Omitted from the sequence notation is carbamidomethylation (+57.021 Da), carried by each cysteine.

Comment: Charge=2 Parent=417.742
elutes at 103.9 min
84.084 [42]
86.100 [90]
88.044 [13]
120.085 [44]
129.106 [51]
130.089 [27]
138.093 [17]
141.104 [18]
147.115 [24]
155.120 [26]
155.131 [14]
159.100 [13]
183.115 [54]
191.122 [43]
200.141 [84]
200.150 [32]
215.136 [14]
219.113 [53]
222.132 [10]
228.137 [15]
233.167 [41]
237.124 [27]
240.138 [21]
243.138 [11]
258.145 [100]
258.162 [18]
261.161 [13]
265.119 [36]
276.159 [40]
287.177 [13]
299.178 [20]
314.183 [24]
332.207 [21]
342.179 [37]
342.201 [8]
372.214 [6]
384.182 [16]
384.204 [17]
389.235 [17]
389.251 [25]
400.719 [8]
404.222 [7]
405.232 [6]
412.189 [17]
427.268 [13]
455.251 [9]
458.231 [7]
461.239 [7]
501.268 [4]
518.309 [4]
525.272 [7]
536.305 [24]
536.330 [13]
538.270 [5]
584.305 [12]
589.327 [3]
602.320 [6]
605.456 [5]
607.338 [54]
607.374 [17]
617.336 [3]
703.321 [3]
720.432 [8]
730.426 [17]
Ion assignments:
147.115  y1
200.141  a2
228.137  b2
258.145  y2-H2O
276.159  y2
372.214  y3-NH3
389.235  y3
461.239  int(AFIE)
536.305  y4
589.327  y5-H2O
607.338  y5
720.432  y6
First choice: NLAFIEK
Match confidence: 99%
Theoretical neutral mass: 833.4647 Da | Intensity explained: 26% | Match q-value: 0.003 | Observed mass: 833.469 Da

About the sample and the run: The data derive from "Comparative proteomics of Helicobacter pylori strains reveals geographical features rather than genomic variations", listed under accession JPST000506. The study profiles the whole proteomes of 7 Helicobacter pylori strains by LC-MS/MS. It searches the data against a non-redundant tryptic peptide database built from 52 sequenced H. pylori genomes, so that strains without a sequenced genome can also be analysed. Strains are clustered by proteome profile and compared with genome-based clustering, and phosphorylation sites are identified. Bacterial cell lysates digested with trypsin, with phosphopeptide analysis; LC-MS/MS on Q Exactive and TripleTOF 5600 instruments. Conditions of this sample: organism: Helicobacter pylori. Protease used: trypsin.